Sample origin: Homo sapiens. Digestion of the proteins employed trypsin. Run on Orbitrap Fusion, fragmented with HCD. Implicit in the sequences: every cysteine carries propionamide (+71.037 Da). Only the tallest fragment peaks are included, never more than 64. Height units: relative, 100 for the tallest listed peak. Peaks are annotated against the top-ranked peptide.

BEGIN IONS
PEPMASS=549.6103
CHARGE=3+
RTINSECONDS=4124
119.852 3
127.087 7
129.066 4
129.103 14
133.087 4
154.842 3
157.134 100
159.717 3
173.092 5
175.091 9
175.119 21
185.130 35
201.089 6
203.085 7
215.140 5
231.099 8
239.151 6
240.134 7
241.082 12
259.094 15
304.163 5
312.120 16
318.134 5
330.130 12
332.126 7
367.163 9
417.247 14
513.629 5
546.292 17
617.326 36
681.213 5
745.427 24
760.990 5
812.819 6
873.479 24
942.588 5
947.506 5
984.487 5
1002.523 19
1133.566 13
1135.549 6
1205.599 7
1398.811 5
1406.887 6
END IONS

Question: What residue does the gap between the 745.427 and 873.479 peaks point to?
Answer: For a gap of 128.052, the match is glutamine (Q), with residue mass 128.059.

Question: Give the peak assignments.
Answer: 157.13 a2, 173.09 int(EA-CO), 175.09 int(AM-CO), 175.12 y1, 185.13 b2, 201.09 int(EA), 203.09 int(AM), 231.10 int(EE-CO), 241.08 int(EE-H2O), 259.09 int(EE), 304.16 y2, 312.12 int(EEA-H2O), 330.13 int(EEA), 332.13 int(EAM), 417.25 y3, 546.29 y4, 617.33 y5, 745.43 y6, 873.48 y7, 1002.52 y8, 1133.57 y9

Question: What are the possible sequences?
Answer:
1. ALEEAMEQKAELER (confident, 99%)

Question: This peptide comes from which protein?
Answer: Myosin-9 (MYH9, P35579), residues 1484 to 1497.